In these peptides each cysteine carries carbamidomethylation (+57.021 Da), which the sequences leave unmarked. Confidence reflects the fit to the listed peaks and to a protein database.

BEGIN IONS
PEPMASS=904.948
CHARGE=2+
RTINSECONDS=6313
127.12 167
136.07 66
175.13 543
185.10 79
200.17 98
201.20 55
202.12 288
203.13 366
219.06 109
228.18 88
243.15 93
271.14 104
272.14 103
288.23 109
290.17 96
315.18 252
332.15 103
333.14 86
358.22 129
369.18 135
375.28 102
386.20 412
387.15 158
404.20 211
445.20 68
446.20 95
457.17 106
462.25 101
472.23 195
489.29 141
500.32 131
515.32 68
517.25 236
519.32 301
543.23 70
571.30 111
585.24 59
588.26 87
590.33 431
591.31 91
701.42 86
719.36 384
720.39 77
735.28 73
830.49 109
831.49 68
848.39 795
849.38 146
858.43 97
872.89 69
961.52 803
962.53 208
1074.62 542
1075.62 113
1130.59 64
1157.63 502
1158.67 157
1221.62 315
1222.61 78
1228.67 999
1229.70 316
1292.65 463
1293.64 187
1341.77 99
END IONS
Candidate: AMSNIAM(+15.99)LLEEAGSSLR (almost certain, 99%)
Matched intensity: 63%; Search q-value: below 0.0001; Neutral mass: 1807.881 Da; Order not fixed by the main ion series: A1-M2, L16-R17
Peak identities: y2 288.23 | y3 375.28 | y4 462.25 | y5 519.32 | y6 590.33 | y7 719.36 | y8 848.39 | y9 961.52 | y10 1074.62 | y11 1221.62 | y12 1292.65 | b2 203.13 | b3 290.17 | b4 404.20 | b5 517.25 | b6 588.26 | b7 735.28 | y2-NH3 271.14 | y3-NH3 358.22 | y4-NH3 445.20 | y7-H2O 701.42 | b2-H2O 185.10 | b4-H2O 386.20 | b5-NH3 500.32 | b6-NH3 571.30 | a5 489.29 | y1 or a2 175.13 | b8-H2O or y8-H2O 830.49 | y6 M+1 591.31 | y7 M+1 720.39 | y8 M+1 849.38 | y9 M+1 962.53 | y10 M+1 1075.62 | y11 M+1 1222.61 | y12 M+1 1293.64

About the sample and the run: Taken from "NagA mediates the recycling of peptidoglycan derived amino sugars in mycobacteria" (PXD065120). The analysed material came from Mycolicibacterium smegmatis. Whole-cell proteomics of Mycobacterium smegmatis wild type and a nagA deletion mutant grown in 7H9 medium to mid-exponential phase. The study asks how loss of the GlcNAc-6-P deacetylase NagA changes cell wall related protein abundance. The sample: material: whole cells; medium: Middlebrook 7H9; time: mid-exponential phase (OD600 0.8); genotype: nagA deletion mutant. Enzyme: trypsin. Spectra from Orbitrap Fusion. Fragments were measured at unit resolution, so match them within 0.5 m/z.